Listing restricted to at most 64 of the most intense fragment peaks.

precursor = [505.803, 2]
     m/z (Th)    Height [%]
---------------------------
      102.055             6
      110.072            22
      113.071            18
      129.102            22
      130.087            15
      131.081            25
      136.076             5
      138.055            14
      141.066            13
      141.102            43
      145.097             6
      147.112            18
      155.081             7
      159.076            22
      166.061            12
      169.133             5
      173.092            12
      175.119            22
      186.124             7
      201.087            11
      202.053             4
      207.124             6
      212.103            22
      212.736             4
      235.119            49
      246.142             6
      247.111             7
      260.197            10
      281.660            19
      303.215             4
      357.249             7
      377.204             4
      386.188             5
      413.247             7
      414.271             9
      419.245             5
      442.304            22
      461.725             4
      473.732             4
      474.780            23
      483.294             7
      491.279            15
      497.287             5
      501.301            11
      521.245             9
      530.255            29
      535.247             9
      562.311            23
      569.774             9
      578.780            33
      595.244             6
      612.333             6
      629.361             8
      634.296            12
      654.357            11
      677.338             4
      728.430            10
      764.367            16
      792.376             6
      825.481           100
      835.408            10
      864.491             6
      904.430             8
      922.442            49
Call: (+57.02)-KPVQSGPLK - tentative or K(+57.02)PVQSGPLK - tentative
Same sequence; the site is what is uncertain.
Source protein: MICOS complex subunit Mic60 (Immt, Q8CAQ8)
Taxon: Mus musculus
Interpreted peaks under the best match: 147.112: y1, 260.197: y2, 357.249: y3, 414.271: y4, 501.301: y5, 629.361: y6, 728.430: y7, 825.481: y8, 413.247: y8++, 186.124: b1, 654.357: b6, 864.491: b8, 129.102: y1-H2O, 130.087: y1-NH3, 483.294: y5-H2O, 612.333: y6-NH3, 497.287: prec-NH3++

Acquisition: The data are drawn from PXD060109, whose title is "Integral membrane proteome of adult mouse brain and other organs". Sample source (organism): Mus musculus. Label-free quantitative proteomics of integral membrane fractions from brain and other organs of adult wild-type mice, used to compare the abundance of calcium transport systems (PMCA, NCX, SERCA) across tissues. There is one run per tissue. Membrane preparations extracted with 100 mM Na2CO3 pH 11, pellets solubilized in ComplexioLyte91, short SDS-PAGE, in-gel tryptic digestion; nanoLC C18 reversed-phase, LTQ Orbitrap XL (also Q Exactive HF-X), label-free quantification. Conditions of this sample: genotype: wild type; material: bladder; extract: integral membrane fraction (carbonate-extracted); time: adult. Digestion was done with trypsin.